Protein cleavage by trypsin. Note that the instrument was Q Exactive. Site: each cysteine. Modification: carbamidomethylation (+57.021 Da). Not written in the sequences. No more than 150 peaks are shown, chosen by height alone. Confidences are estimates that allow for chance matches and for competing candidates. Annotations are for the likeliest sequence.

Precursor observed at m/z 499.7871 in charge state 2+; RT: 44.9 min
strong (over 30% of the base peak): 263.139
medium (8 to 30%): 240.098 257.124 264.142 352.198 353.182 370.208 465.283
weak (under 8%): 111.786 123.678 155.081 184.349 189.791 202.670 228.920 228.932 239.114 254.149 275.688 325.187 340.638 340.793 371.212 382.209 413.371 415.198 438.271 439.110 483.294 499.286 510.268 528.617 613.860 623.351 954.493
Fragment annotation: y2 +PF 263.14, b2 +QQ 257.12, b3 +L 370.21, b4 +I 483.29, b2-H2O 239.11, b2-NH3 240.10, b3-H2O 352.20, b3-NH3 353.18, b4-H2O 465.28, int. PG 155.08, int. PGV 254.15, y2+i 264.14, b3+i 371.21
Top hit: QQLIPGVPF (98%)
Modified residues: none; Formula: C48H75N11O12; Calculated monoisotopic mass: 997.5597 Da; Precursor error: -0.0 ppm; Explained intensity: 74%; Backbone bonds with an ion: 4 of 8; Observed mass: 997.560 Da; Order taken from the database: P5-V7, P8-F9